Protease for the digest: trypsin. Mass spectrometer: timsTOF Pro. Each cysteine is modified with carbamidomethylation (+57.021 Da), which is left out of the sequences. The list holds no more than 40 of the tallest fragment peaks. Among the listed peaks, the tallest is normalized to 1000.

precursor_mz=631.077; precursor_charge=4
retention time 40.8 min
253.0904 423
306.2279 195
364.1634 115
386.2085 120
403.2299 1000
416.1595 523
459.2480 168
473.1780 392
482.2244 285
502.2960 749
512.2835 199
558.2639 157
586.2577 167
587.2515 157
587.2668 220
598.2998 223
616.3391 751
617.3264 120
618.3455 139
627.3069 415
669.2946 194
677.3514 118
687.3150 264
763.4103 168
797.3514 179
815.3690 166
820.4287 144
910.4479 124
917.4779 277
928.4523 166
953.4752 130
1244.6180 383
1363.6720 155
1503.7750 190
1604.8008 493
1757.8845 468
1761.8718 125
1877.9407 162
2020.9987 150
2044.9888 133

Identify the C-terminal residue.
Arginine (R)

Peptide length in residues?
A total of 22 residues.

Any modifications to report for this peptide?
No.

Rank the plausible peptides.
1. DHYGLTQLVLHPETPGFNVVER (confident, 99%)

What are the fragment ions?
253.0904: b2
364.1634: internal HPE
386.2085: y3-NH3
403.2299: y3
416.1595: b3
459.2480: y8++
473.1780: b4
482.2244: internal PETPG
502.2960: y4
558.2639: a5
586.2577: b5
616.3391: y5
669.2946: b6-H2O
687.3150: b6
763.4103: y6
797.3514: b7-H2O
815.3690: b7
820.4287: y7
910.4479: b8-H2O
917.4779: y8
928.4523: b8
953.4752: b17++
1244.6180: y11
1363.6720: y12-H2O
1503.7750: b13
1604.8008: b14

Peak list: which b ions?
b2, b3, b4, b5, b6, b7, b8, b13, b14 and b17.